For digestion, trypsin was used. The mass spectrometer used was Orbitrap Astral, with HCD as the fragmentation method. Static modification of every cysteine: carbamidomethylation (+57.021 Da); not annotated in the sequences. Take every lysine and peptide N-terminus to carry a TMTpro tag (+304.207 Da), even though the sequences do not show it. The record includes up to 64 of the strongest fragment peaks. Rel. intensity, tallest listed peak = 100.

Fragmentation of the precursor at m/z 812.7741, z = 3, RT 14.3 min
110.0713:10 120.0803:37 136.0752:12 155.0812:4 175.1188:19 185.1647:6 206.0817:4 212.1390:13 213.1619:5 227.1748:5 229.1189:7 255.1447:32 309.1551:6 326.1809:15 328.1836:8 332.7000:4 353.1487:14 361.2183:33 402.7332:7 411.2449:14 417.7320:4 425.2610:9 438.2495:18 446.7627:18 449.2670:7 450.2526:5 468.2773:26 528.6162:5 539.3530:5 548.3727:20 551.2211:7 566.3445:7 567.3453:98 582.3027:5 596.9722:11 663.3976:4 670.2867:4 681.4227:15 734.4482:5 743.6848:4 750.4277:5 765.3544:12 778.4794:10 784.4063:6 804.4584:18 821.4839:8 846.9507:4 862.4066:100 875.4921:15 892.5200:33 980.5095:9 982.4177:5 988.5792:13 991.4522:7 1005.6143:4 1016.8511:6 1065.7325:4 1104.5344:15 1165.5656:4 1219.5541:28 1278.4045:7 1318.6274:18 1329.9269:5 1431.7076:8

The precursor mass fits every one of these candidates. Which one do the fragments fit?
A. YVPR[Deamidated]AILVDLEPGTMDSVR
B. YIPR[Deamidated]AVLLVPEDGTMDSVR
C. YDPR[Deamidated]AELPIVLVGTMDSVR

Choose A, YVPR[Deamidated]AILVDLEPGTMDSVR. Ion types: b and y; matched: 15 for A, 7 for B and 4 for C.

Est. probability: 90%
Peak labels: Imm-Y = 136.0752; internal PG = 155.0812; y1 = 175.1188; internal IL = 227.1748; internal DL = 229.1189; internal PR[Deamidated] = 255.1447; internal PR[Deamidated]A = 326.1809; internal LVD = 328.1836; y3 = 361.2183; b4-NH3++ = 402.7332; b4++ = 411.2449; b5-NH3++ = 438.2495; b5++ = 446.7627; b1 = 468.2773; a2 = 539.3530; b2 = 567.3453; y7 = 765.3544; b4-NH3 = 804.4584; b4 = 821.4839; y8 = 862.4066; b5-NH3 = 875.4921; b5 = 892.5200; b6-NH3 = 988.5792; y9 = 991.4522; y10 = 1104.5344; y11 = 1219.5541; y12 = 1318.6274; y13 = 1431.7076